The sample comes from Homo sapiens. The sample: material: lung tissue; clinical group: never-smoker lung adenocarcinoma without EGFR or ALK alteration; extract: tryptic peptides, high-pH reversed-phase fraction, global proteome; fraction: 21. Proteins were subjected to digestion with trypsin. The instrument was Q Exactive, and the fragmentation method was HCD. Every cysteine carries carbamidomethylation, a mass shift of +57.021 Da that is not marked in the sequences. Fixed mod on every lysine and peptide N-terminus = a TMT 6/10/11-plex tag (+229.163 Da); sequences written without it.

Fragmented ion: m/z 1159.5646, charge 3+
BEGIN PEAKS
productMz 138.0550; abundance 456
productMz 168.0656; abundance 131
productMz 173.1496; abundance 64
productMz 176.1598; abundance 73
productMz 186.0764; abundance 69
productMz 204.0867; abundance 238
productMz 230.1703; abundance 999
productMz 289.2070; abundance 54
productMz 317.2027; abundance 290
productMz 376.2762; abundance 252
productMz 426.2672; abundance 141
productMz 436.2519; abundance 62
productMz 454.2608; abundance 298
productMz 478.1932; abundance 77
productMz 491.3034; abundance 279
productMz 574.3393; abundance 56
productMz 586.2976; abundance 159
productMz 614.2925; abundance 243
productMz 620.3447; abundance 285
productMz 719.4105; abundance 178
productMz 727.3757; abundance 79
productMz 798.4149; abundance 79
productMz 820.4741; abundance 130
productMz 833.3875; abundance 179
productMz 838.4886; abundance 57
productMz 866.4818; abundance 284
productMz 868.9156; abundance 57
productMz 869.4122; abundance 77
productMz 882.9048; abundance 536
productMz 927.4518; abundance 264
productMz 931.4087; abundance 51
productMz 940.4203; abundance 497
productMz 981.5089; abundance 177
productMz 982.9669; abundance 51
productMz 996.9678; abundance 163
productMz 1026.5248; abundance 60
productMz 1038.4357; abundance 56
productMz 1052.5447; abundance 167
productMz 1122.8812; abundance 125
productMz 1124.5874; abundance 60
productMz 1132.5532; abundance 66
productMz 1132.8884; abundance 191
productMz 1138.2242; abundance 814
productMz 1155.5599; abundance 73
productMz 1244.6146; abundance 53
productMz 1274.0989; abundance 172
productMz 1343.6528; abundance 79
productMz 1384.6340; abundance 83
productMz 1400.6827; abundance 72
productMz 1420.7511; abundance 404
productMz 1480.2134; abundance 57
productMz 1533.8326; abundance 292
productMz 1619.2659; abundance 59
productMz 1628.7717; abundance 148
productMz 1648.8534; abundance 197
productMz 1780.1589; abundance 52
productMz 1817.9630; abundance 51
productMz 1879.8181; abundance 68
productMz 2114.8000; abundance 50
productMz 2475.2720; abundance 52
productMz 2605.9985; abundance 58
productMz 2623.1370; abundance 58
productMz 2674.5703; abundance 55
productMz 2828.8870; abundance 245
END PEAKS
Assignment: SHCIAEVENDEM[Oxidation]PADLPSLAADFVES[Formyl]K, probability 80%; else SHCIAEVENDEMP[Oxidation]ADLPSLAADFVES[Formyl]K, probability 5%
The site of the modification is ambiguous.
From protein: Albumin (ALB, P02768); Species: Homo sapiens
Explained peaks, taking the likeliest candidate: whole tag = 230.1703, a1 = 289.2070, b1 = 317.2027, y1 = 376.2762, a2 = 426.2672, b2-H2O = 436.2519, b2 = 454.2608, y2 = 491.3034, a3 = 586.2976, b3 = 614.2925, y3 = 620.3447, y4 = 719.4105, b4 = 727.3757, b5 = 798.4149, y5 = 866.4818, b6 = 927.4518, y6 = 981.5089, b7 = 1026.5248, y7 = 1052.5447, precursor-CH4SO+++ = 1138.2242, b8 = 1155.5599, b10 = 1384.6340, y11 = 1420.7511, y12 = 1533.8326, y13 = 1648.8534